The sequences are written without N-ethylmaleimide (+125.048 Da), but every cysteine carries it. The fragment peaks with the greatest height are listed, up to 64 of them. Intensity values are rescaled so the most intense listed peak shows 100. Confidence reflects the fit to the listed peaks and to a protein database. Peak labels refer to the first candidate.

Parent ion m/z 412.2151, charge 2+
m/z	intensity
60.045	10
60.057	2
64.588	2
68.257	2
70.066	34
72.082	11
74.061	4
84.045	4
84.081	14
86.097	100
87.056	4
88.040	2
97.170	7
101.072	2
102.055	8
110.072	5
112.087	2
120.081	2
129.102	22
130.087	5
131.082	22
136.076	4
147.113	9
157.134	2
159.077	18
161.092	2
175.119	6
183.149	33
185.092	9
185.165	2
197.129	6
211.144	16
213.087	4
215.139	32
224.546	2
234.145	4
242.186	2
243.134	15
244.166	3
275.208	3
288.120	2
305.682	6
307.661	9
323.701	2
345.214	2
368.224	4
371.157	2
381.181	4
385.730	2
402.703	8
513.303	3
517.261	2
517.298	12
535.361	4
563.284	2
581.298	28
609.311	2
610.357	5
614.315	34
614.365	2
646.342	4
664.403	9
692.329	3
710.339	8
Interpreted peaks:
147.113	y1
234.145	y2
381.181	y3
581.298	y5
710.339	y6
243.134	b2
129.102	y1-H2O
130.087	y1-NH3
517.298	y5-CH4SO
563.284	y5-H2O
646.342	y6-CH4SO
692.329	y6-H2O
215.139	a2
60.045	immonium S
84.045	immonium E-H2O
84.081	immonium K-NH3
86.097	immonium L/I
102.055	immonium E
Possible sequences:
  LESLM[+15.9949]SK: 99%
Formula: C34H62N8O13S | Calculated monoisotopic mass: 822.4157 Da | Precursor error: -0.1 ppm | Backbone bonds with an ion: 5 of 6 | Source protein: Staphylococcal nuclease domain-containing protein 1 (Tudor-SN, Q9W0S7) | Protein's organism: Drosophila melanogaster | Measured neutral mass: 822.416 Da | Stretches of unproven order: S3-L4

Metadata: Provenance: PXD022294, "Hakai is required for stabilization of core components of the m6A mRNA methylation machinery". Organism of origin: Drosophila melanogaster. Conditions of this sample: strain: S2R+; material: cells; genotype: control knockdown (lacZ dsRNA). The proteins were cleaved with trypsin. Tandem mass spectra were obtained on Q Exactive Plus by means of HCD fragmentation.